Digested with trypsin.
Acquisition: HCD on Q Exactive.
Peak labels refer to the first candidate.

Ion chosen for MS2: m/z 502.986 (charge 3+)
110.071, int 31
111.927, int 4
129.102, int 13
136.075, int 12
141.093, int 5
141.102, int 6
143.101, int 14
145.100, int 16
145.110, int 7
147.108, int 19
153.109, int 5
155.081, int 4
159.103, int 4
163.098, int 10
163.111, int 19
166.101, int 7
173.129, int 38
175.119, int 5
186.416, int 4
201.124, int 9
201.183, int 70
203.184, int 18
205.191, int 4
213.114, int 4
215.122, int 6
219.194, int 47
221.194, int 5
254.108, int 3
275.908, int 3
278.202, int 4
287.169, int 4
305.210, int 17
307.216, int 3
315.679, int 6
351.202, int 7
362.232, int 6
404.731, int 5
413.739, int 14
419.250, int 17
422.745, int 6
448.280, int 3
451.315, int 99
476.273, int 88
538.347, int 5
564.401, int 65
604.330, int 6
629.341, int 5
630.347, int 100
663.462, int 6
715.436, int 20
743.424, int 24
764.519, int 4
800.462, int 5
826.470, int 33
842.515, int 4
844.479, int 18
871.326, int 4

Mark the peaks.
| m/z | ion |
|---|---|
| 155.08 | internal GP |
| 305.21 | whole tag |
| 362.23 | b_1 |
| 419.25 | b_2 |
| 448.28 | a_3 |
| 451.32 | y_1 |
| 476.27 | b_3 |
| 564.40 | y_2 |
| 630.35 | b_5 |
| 663.46 | y_3 |
| 715.44 | a_6 |
| 743.42 | b_6 |
| 764.52 | y_4 |
| 826.47 | b_7-H2O |
| 844.48 | b_7 |

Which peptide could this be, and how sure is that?
[iTRAQ8plex]-GGGPGITVIK[iTRAQ8plex]
How sure: 99%
Competing matches: none in contention

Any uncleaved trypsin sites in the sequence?
Zero missed sites.

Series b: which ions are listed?
b1, b2, b3, b5, b6 and b7.